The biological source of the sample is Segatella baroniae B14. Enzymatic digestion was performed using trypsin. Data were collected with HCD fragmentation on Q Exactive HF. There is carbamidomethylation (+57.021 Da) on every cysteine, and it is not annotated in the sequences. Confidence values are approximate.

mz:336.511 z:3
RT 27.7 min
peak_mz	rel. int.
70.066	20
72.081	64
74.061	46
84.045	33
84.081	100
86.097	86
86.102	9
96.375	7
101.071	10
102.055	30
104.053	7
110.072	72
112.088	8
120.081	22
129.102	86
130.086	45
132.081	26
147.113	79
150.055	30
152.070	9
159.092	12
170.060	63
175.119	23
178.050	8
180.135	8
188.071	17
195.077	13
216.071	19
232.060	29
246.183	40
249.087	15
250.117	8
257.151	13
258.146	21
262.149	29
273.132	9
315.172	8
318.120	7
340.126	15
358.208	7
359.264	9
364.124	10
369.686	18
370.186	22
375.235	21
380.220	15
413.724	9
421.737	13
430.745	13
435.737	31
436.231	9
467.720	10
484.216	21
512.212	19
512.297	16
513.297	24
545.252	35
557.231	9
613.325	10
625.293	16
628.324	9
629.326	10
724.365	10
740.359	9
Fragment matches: {"y1": 147.11, "y1++": 74.06, "y2": 246.18, "y3": 359.26, "y3++": 180.14, "y6++": 380.22, "y7++": 430.75, "b2": 249.09, "y1-H2O": 129.10, "y1-NH3": 130.09, "y7-H2O++": 421.74, "Imm-V": 72.08, "Imm-E-H2O": 84.05, "Imm-K-NH3": 84.08, "Imm-L/I": 86.10, "Imm-E": 102.06, "Imm-M": 104.05, "Imm-R-NH3": 112.09}
Peptide: M[Oxidation]TREDIVK [99%]
Explained intensity: 46% | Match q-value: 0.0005 | Source protein: Acyl carrier protein (acpP, D8DVZ7) | Location: 1-8